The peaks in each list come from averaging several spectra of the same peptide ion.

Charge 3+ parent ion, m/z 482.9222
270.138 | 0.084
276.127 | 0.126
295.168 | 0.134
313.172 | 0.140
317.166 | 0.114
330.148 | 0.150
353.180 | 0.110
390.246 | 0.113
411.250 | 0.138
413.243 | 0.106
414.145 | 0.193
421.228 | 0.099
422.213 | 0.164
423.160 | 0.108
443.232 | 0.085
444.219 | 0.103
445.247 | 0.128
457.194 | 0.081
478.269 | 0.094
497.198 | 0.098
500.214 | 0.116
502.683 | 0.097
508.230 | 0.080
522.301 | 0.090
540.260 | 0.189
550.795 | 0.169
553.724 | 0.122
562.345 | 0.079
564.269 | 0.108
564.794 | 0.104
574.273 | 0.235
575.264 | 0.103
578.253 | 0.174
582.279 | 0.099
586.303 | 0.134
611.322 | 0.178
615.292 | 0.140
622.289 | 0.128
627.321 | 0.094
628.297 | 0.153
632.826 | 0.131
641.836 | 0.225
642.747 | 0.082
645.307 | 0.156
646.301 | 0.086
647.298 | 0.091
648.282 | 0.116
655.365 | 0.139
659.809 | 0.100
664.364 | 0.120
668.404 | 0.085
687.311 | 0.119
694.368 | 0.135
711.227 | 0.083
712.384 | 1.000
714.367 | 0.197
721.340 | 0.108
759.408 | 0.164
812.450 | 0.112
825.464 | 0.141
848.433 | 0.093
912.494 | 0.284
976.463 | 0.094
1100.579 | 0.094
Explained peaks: 411.250 is y3 | 655.365 is y5 | 712.384 is y6 | 825.464 is y7 | 413.243 is y7++ | 912.494 is y8 | 1100.579 is y10 | 550.795 is y10++ | 586.303 is y11++ | 276.127 is b2 | 622.289 is b6 | 641.836 is y12-NH3++ | 330.148 is b3-NH3 | 628.297 is b12-NH3++
Interpretation: FQATSSLGMLVHR
Probability correct: 99%
Modifications: none
Intensity explained: 34%
Backbone bonds with an ion: 7 of 12
Stretches of unproven order: F1-Q2, T4-S5, M9-L10, V11-R13

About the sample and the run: Material from Zea mays was analysed. MS2 fragmentation method: CID.